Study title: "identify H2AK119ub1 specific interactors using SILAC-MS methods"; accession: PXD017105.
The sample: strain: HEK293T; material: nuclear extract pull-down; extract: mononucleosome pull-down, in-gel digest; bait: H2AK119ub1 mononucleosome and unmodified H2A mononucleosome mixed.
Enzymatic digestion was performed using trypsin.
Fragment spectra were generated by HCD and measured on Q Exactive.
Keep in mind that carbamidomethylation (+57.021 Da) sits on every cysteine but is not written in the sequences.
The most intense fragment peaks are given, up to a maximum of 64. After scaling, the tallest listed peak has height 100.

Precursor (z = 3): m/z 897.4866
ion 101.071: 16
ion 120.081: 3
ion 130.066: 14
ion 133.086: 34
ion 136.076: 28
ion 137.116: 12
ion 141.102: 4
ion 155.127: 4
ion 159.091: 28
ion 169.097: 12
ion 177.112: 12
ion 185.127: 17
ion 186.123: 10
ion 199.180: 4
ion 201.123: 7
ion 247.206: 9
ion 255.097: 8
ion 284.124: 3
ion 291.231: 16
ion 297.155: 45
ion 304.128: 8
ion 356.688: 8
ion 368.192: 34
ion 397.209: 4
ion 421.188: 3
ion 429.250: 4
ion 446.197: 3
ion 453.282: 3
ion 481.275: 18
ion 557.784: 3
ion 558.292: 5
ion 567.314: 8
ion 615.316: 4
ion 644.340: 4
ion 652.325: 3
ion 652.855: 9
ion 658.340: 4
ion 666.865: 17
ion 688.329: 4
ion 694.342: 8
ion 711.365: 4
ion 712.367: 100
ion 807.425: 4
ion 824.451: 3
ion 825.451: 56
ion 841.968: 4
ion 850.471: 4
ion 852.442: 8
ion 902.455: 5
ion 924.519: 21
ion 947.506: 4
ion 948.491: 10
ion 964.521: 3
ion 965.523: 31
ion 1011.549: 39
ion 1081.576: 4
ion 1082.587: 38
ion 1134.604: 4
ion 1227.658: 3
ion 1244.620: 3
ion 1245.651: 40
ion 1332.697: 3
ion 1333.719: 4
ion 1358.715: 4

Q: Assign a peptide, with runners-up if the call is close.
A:
  SK[+8.0142]QNWSLLPAQAIYASVLPGELMR[+10.0083]: 99%

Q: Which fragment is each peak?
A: 101.071 [Imm-Q]; 136.076 [Imm-Y]; 141.102 [internal PA-CO]; 159.091 [Imm-W]; 169.097 [internal PA]; 185.127 [y1]; 201.123 [internal SL]; 284.124 [internal PGE]; 297.155 [internal PAQ]; 356.688 [y6++]; 368.192 [internal PAQA]; 397.209 [internal LPGE]; 429.250 [y3]; 481.275 [internal PAQAI]; 558.292 [y4]; 567.314 [b10++]; 615.316 [y5]; 644.340 [internal PAQAIY]; 652.325 [b5]; 658.340 [b12-NH3++]; 666.865 [b12++]; 712.367 [y6]; 824.451 [a7]; 825.451 [y7]; 852.442 [b7]; 924.519 [y8]; 947.506 [b8-H2O]; 948.491 [b8-NH3]; 965.523 [b8]; 1011.549 [y9]; 1082.587 [y10]; 1245.651 [y11]; 1332.697 [b12]